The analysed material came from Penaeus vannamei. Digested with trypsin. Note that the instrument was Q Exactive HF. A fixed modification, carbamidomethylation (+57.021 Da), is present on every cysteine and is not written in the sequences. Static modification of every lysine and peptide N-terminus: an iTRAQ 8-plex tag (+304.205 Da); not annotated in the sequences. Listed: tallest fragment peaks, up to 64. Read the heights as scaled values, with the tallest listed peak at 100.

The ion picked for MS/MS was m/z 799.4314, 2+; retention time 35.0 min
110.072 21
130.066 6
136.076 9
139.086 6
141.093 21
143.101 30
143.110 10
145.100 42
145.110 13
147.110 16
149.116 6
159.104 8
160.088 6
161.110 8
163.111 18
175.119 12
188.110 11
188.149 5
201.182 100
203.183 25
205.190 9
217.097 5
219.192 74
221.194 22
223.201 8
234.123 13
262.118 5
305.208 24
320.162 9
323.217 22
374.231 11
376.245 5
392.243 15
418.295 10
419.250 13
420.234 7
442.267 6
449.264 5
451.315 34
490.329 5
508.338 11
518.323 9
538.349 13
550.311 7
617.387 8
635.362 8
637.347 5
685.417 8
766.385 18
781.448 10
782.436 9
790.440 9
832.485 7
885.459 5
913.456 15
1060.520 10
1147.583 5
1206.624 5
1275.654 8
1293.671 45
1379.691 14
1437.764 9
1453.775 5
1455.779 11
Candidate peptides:
  SGTSEFFSK: secure
Elemental formula: C58[13C]14H112N16[15N]2O22; Monoisotopic mass: 1596.8609 Da; Precursor error: -7.9 ppm; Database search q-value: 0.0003; Observed mass: 1596.848 Da
Peak labels: 451.315 = y1, 538.349 = y2, 685.417 = y3, 832.485 = y4, 1206.624 = y8, 392.243 = b1, 449.264 = b2, 550.311 = b3, 637.347 = b4, 766.385 = b5, 913.456 = b6, 1060.520 = b7, 885.459 = a6